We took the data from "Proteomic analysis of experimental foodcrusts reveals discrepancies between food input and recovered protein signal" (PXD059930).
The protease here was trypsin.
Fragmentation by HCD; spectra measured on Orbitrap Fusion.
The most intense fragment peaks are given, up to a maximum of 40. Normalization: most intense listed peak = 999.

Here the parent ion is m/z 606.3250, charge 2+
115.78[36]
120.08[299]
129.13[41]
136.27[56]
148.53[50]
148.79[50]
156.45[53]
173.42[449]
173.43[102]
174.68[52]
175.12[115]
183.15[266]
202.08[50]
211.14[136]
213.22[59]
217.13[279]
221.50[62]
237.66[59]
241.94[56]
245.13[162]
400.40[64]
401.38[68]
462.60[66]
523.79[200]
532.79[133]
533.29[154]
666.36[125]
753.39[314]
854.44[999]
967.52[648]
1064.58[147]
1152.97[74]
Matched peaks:
175.12 → y1 +R
666.36 → y5
753.39 → y6 +S
854.44 → y7 +T
967.52 → y8 +L
1064.58 → y9 +P
532.79 → y9++
245.13 → b2 +FP
523.79 → y9-H2O++
217.13 → a2
183.15 → internal PL-CO
211.14 → internal PL
120.08 → imm(F)
533.29 → y9++ M+1
Best candidate: FPLTSSQYLR
Conf.: 0.99
PTMs: none
Formula: C56H86N14O16
Calculated mass: 1210.6346 Da
Intensity explained: 73%
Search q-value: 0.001
Protein: AMP deaminase (ampd1, B5DFU7)
Location: 151-160
Observed mass: 1210.635 Da
Residues whose order the peaks leave open: S6-L9